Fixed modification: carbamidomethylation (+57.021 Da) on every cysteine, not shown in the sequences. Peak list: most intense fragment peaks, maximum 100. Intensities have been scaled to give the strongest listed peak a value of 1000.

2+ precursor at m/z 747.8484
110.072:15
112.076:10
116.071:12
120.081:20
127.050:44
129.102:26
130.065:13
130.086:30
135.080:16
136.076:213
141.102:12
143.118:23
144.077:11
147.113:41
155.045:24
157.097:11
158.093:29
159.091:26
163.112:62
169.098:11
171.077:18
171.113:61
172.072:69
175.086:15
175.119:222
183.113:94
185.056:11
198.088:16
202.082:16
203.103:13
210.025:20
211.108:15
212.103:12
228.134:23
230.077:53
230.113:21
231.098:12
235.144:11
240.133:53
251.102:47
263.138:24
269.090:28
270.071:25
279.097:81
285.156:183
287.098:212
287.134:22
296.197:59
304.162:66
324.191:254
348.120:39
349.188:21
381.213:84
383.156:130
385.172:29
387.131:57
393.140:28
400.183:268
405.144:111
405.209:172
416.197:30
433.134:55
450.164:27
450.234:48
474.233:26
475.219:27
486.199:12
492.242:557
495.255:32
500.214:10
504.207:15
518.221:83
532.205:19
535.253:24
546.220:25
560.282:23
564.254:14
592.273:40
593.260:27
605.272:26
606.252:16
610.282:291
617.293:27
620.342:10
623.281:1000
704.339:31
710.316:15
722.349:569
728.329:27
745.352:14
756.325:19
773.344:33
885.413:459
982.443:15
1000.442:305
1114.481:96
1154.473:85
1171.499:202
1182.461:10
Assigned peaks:
- 175.119: y1
- 304.162: y2
- 405.209: y3
- 492.242: y4
- 623.281: y5
- 722.349: y6
- 885.413: y7
- 1000.442: y8
- 1114.481: y9
- 1171.499: y10
- 211.108: b2
- 324.191: b3
- 381.213: b4
- 495.255: b5
- 610.282: b6
- 773.344: b7
- 158.093: y1-NH3
- 287.134: y2-NH3
- 474.233: y4-H2O
- 475.219: y4-NH3
- 605.272: y5-H2O
- 606.252: y5-NH3
- 704.339: y6-H2O
- 1154.473: y10-NH3
- 592.273: b6-H2O
- 593.260: b6-NH3
- 756.325: b7-NH3
- 183.113: a2
- 296.197: a3
- 745.352: a7
- 143.118: internal LG-CO
- 144.077: internal GN-CO
- 171.113: internal LG
- 172.072: internal GN
- 202.082: internal ND-CO
- 203.103: internal TE-CO
- 230.077: internal ND
- 231.098: internal TE
- 235.144: internal YV-CO
- 251.102: internal DY-CO
- 263.138: internal YV
- 279.097: internal DY
- 285.156: internal LGN
- 287.098: internal GND
- 393.140: internal NDY
- 400.183: internal LGND
- 450.164: internal GNDY
- 136.076: immonium Y
Proposed sequence: (-17.03)-QVLGNDYVMSTER (99%)
Elemental formula: C63H99N17O23S
Monoisotopic mass: 1493.6820 Da
Explained intensity: 81%
Backbone bonds with an ion: 11 of 12
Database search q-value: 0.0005
Protein match: Phycobilisome rod linker polypeptide (Synpcc7942_1049, Q31PE0)
Position in protein: 42-54
Species: Synechococcus elongatus
Neutral mass: 1493.682 Da
Order not fixed by the main ion series: Q1-V2

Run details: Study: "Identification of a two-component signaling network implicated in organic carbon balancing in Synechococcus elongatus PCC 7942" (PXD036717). Derived from Synechococcus elongatus PCC 7942 = FACHB-805. Experimental condition: strain: PCC 7942; material: cells; genotype: sucrose export strain (CscB-SPS); extract: streptavidin-enriched biotinylated proteins; comparison: NblS-APEX2 bait versus parent strain without fusion. Protein cleavage by trypsin. Spectra from Q Exactive. Note that fragments of known charge are reported as if singly charged.